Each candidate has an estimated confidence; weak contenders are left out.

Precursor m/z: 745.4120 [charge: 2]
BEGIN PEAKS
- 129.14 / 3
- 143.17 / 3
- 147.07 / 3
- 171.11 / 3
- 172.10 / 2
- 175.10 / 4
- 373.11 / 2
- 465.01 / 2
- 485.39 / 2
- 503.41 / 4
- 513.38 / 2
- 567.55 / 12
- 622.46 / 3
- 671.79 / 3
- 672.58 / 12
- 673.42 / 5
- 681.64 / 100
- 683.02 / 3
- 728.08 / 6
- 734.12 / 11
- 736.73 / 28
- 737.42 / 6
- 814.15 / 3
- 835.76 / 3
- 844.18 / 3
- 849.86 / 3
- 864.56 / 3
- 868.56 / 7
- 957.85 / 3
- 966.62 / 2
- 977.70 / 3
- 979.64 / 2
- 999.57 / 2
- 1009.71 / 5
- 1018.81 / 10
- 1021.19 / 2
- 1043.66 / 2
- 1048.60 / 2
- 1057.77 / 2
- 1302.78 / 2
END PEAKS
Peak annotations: 147.07 y1; 622.46 y5; 864.56 y7; 977.70 y8; 567.55 y9^2+; 171.11 b2; 513.38 b5; 868.56 b8; 999.57 b9; 672.58 b12^2+; 129.14 y1-H2O; 143.17 a2; 736.73 p-H2O^2+
Suggested sequence: AVADRLLEMTSRK 0.99
Modifications: none | Mass error: +0.8 ppm | Share of listed intensity explained: 30% | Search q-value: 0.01 | Taxon: Homo sapiens | Measured neutral mass: 1488.809 Da | Stretches of unproven order: A1-V2, A3-D4, L7-E8, T10-R12

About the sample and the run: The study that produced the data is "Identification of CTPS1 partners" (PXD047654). Sample species: Homo sapiens. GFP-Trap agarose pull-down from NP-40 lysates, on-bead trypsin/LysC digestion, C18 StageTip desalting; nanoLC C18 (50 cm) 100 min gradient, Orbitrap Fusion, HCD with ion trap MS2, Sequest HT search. Recorded for this sample: strain: HEK293T; material: cells; extract: GFP-Trap immunoprecipitate, on-bead tryptic digest. The protein sample was treated with trypsin for digestion. Fragmentation: HCD; instrument: Orbitrap Fusion. Fragment tolerance: 0.5 m/z.